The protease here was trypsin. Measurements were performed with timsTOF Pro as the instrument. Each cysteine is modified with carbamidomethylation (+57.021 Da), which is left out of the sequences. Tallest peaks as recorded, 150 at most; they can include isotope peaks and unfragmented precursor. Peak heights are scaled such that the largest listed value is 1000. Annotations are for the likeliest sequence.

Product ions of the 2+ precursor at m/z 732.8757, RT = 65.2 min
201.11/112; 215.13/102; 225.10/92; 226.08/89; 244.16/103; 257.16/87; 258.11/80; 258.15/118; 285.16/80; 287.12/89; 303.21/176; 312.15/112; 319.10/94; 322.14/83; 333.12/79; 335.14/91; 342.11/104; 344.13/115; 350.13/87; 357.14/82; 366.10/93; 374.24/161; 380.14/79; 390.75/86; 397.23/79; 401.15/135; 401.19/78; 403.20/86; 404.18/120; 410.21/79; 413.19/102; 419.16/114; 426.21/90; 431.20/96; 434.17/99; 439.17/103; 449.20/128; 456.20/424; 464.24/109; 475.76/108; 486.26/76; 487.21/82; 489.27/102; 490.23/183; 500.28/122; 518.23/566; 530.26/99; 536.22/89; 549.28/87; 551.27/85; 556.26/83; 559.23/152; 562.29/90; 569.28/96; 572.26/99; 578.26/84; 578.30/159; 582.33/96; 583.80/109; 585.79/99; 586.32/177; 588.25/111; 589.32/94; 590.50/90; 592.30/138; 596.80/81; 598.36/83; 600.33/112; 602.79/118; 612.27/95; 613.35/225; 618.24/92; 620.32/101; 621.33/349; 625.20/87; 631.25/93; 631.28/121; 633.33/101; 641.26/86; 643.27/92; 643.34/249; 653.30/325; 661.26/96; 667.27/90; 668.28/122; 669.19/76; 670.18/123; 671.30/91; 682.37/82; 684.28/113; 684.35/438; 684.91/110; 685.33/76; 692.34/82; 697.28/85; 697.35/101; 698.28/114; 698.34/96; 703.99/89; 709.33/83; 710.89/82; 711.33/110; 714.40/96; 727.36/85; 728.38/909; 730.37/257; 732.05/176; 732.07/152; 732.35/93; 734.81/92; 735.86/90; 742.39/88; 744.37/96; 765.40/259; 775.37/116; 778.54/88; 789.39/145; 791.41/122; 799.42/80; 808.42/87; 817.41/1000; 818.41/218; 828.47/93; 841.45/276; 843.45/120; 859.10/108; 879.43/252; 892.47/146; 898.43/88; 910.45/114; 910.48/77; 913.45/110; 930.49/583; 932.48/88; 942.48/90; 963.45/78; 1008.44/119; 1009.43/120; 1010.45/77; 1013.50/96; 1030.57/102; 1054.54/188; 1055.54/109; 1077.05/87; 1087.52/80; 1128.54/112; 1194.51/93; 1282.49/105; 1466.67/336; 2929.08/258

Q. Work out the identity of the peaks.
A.
y3: 374.24
y4: 489.27
y5: 586.32
y6: 643.34
y7: 730.37
y8: 817.41
y9: 930.49
b9: 879.43
y2-H2O: 257.16
y2-NH3: 258.15
y9-NH3: 913.45
b4-NH3: 419.16
b5-NH3: 518.23
internal-PDV: 312.15
internal-SGPD: 357.14
y8 isotope: 818.41

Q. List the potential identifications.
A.
* SNFSVISSGPDVQK (confidence 99%)

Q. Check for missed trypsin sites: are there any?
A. The peptide contains none.

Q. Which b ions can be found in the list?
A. b9.

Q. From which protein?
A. Cytochrome b-c1 complex subunit 2, mitochondrial (qcr2, P78761), residues 197 to 210.